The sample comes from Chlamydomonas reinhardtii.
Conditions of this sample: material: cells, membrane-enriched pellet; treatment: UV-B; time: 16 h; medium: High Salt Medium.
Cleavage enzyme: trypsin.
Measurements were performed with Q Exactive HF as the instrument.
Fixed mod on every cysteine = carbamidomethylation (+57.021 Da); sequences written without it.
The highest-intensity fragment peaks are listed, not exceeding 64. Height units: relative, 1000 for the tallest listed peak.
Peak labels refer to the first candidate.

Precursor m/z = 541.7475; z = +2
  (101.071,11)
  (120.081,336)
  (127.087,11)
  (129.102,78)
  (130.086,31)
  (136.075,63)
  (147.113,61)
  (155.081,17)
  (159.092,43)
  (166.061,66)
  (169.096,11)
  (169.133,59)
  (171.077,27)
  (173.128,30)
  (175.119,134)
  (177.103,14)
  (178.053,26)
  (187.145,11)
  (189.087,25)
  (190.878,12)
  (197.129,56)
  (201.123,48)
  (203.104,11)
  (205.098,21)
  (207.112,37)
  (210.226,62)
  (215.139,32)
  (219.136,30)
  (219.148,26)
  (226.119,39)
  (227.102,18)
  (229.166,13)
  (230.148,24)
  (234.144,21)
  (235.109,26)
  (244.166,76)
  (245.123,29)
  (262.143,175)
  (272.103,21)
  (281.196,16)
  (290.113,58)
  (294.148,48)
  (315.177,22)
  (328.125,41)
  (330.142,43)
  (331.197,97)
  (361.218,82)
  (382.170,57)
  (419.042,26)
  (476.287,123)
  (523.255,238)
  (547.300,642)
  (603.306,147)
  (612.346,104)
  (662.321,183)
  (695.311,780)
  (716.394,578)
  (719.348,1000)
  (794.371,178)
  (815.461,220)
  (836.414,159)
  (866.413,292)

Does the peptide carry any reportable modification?
No.

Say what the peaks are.
y1 = 175.12; y3 = 361.22; y4 = 547.30; y5 = 662.32; y6 = 719.35; y7 = 866.41; y2-NH3 = 245.12; a2 = 189.09; imm. F = 120.08; imm. W = 159.09

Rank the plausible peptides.
#1 ESFGDWVSR (confidence 0.99)

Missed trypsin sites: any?
Zero missed sites.